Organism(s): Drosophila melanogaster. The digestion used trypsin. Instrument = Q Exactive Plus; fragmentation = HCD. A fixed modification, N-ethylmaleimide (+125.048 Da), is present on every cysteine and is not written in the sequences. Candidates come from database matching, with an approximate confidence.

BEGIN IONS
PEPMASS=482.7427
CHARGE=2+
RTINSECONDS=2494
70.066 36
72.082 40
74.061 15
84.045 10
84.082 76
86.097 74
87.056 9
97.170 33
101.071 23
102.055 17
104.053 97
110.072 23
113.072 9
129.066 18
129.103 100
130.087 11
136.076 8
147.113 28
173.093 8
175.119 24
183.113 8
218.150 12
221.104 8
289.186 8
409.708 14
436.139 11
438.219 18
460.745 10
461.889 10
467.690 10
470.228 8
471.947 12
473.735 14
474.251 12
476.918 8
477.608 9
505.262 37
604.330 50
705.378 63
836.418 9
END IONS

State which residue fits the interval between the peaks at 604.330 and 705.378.
The two peaks differ by 101.048; this matches threonine (T), residue mass 101.048.

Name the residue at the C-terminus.
Lysine, K.

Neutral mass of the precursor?
Using (m/z − 1.00728) × 2, the mass is 963.471 Da.

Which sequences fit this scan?
  AGMTVSEAAK, almost certain

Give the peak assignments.
| m/z | ion |
|---|---|
| 72.082 | imm(V) |
| 74.061 | imm(T) |
| 84.045 | imm(E-18) |
| 84.082 | imm(K-17) |
| 101.071 | a2 |
| 102.055 | imm(E) |
| 104.053 | imm(M) |
| 129.066 | b2 |
| 129.103 | y1-18 |
| 130.087 | y1-17 |
| 147.113 | y1 |
| 218.150 | y2 |
| 289.186 | y3 |
| 409.708 | y8-18^2 |
| 438.219 | y9-18^2 |
| 473.735 | precursor-18^2 |
| 505.262 | y5 |
| 604.330 | y6 |
| 705.378 | y7 |
| 836.418 | y8 |

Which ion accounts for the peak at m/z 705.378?
The peak at m/z 705.378 is y7: the last 7 residues (TVSEAAK), charge 1+.

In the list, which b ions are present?
b2.

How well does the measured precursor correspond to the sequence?
The error is +1.4 ppm relative to the theoretical m/z of 482.7420.

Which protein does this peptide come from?
DNA polymerase theta (PolQ, O18475), residues 991 to 1000.